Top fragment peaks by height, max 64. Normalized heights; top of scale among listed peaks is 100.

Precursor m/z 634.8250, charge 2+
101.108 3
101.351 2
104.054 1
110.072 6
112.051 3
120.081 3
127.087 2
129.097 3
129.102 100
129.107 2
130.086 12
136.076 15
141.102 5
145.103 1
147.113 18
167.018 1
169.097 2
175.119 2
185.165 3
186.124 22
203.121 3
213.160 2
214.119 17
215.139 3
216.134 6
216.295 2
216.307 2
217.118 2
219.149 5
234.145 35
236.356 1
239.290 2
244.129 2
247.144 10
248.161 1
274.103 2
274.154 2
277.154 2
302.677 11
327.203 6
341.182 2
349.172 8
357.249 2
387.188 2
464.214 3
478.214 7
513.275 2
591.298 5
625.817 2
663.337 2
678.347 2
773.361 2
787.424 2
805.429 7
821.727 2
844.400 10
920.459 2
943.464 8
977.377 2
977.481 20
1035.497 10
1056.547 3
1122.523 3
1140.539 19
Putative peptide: KYGDTLLEDSK 99%
Molecular formula: C55H89N13O21
Theoretical neutral mass: 1267.6296 Da
Matched intensity: 64%
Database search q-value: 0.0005
Neutral mass: 1267.635 Da
Residues whose order the peaks leave open: G3-D4, T5-L6
Fragment matches: {"147.113": "y1", "234.145": "y2", "349.172": "y3", "478.214": "y4", "591.298": "y5", "805.429": "y7", "977.481": "y9", "1140.539": "y10", "464.214": "b4", "678.347": "b6", "1035.497": "b9", "1122.523": "b10", "129.102": "y1-18", "130.086": "y1-17", "216.134": "y2-18", "217.118": "y2-17", "787.424": "y7-18", "274.154": "b2-18", "101.108": "a1", "625.817": "precursor-18^2+", "215.139": "TL internal", "274.103": "GDT internal", "387.188": "GDTL internal", "136.076": "Y immonium"}

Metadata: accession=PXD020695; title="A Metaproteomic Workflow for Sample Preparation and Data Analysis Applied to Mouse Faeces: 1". Peptides were generated by digestion with trypsin. The mass spectrometer used was Q Exactive HF, with HCD as the fragmentation method.